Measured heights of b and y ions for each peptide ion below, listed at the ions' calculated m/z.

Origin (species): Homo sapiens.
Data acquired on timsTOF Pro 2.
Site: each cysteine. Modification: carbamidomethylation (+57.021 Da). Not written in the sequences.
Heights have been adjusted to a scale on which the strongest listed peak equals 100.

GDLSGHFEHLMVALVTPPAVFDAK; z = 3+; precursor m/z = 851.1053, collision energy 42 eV
(286.1397 m/z, 30.4) (b3)
(333.1768 m/z, 19.6) (y3)
(374.2054 m/z, 15.2) (y7²⁺)
(422.7318 m/z, 14.6) (y8²⁺)
(473.2556 m/z, 24.0) (y9²⁺)
(480.2453 m/z, 9.9) (y4)
(490.7147 m/z, 20.3) (b9²⁺)
(547.2567 m/z, 26.8) (b10²⁺)
(567.2521 m/z, 13.5) (b6)
(579.3137 m/z, 12.2) (y5)
(612.7770 m/z, 89.0) (b11²⁺)
(650.3508 m/z, 10.1) (y6)
(662.3112 m/z, 47.0) (b12²⁺)
(697.8297 m/z, 100.0) (b13²⁺)
(714.3206 m/z, 14.6) (b7)
(747.4036 m/z, 24.0) (y7)
(754.3718 m/z, 13.9) (b14²⁺)
(803.9059 m/z, 11.4) (b15²⁺)
(843.3632 m/z, 7.6) (b8)
(844.4564 m/z, 68.2) (y8)
(854.4298 m/z, 16.9) (b16²⁺)
(945.5040 m/z, 34.4) (y9)
(980.4221 m/z, 25.5) (b9)
(1036.5353 m/z, 10.5) (b20²⁺)
(1044.5724 m/z, 15.0) (y10)
(1093.5061 m/z, 9.3) (b10)
(1133.5881 m/z, 10.8) (y21²⁺)
(1157.6565 m/z, 25.7) (y11)
(1224.5466 m/z, 10.3) (b11)
(1228.6936 m/z, 13.7) (y12)
(1323.6150 m/z, 11.6) (b12)
(1327.7620 m/z, 9.9) (y13)
(1394.6521 m/z, 13.3) (b13)

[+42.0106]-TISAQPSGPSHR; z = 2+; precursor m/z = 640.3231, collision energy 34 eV
(415.2187 m/z, 49.1) (b4)
(543.2773 m/z, 52.8) (b5)
(640.3162 m/z, 96.3) (y6)
(640.3301 m/z, 100.0) (b6)
(865.4275 m/z, 92.6) (y8)
(936.4646 m/z, 75.0) (y9)
(1023.4966 m/z, 19.4) (y10)

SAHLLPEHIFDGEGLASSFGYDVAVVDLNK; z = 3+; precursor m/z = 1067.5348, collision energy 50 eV
(296.1353 m/z, 54.8) (b3)
(374.2398 m/z, 61.5) (y3)
(409.2194 m/z, 84.4) (b4)
(443.2325 m/z, 83.0) (b8²⁺)
(489.2667 m/z, 40.0) (y4)
(499.7745 m/z, 86.7) (b9²⁺)
(522.3035 m/z, 45.2) (b5)
(573.3087 m/z, 66.7) (b10²⁺)
(588.3351 m/z, 51.1) (y5)
(619.3562 m/z, 60.7) (b6)
(630.8222 m/z, 84.4) (b11²⁺)
(659.3329 m/z, 71.9) (b12²⁺)
(687.4036 m/z, 70.4) (y6)
(723.8542 m/z, 69.6) (b13²⁺)
(748.3988 m/z, 65.9) (b7)
(752.3650 m/z, 55.6) (b14²⁺)
(757.3803 m/z, 83.7) (y14²⁺)
(758.4407 m/z, 65.9) (y7)
(808.9070 m/z, 100.0) (b15²⁺)
(844.4255 m/z, 48.9) (b16²⁺)
(857.5091 m/z, 17.8) (y8)
(877.9516 m/z, 51.1) (y17²⁺)
(885.4577 m/z, 60.0) (b8)
(887.9416 m/z, 69.6) (b17²⁺)
(942.4729 m/z, 56.3) (y18²⁺)
(970.9836 m/z, 47.4) (y19²⁺)
(972.5360 m/z, 41.5) (y9)
(998.5418 m/z, 27.4) (b9)
(1004.9918 m/z, 69.6) (b19²⁺)
(1028.4971 m/z, 14.8) (y20²⁺)
(1033.5026 m/z, 37.0) (b20²⁺)
(1135.5994 m/z, 72.6) (y10)
(1145.6102 m/z, 92.6) (b10)
(1172.5476 m/z, 76.3) (b22²⁺)
(1192.6208 m/z, 82.2) (y11)
(1257.6005 m/z, 48.9) (b24²⁺)
(1260.6372 m/z, 6.7) (b11)
(1339.6892 m/z, 58.5) (y12)
(1426.7213 m/z, 29.6) (y13)
(1446.7012 m/z, 53.3) (b13)
(1453.2345 m/z, 24.4) (y27²⁺)
(1513.7533 m/z, 36.3) (y14)
(1584.7904 m/z, 17.0) (y15)